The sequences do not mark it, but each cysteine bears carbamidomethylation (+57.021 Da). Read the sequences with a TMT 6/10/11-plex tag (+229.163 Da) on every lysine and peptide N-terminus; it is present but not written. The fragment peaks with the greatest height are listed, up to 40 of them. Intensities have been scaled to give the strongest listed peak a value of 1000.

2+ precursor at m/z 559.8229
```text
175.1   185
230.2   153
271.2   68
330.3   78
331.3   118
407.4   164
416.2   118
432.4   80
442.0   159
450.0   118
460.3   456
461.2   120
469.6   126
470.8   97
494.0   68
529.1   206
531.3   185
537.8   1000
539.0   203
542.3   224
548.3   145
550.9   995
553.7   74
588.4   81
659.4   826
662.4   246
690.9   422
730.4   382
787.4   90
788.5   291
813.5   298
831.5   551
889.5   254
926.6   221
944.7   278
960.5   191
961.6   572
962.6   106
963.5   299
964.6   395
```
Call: TEAQATIR
Certainty: 99%
Elemental formula: C44[13C]4H84N13[15N]O16 | Matched intensity: 48% | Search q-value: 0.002 | From protein: BPI fold-containing family B member 1 (BPIFB1, Q8TDL5) | Organism: Homo sapiens | Measured neutral mass: 1117.631 Da | Residues whose order the peaks leave open: Q4-A5
Explained peaks: y1 at 175.1, y2-NH3 at 271.2, y6^2 at 330.3, b1 at 331.3, a2 at 432.4, y4 or b2 at 460.3, b3 at 531.3, precursor-H2O^2 at 550.9, y5 at 588.4, y6 at 659.4, b5 at 730.4, y7 at 788.5, b6-H2O at 813.5, b6 at 831.5, b7-H2O at 926.6, b7 at 944.7

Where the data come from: Sample from Homo sapiens. Conditions of this sample: material: bronchoalveolar lavage fluid supernatant; mixed groups: active TB pretreatment and end of treatment in one TMT set; extract: albumin and IgG depleted, C18 StageTip fractionated peptides; fraction: fraction 1. The digestion used trypsin. Acquisition: CID on Orbitrap Fusion Lumos. Fragment masses are of low resolution, good to about 0.5 m/z.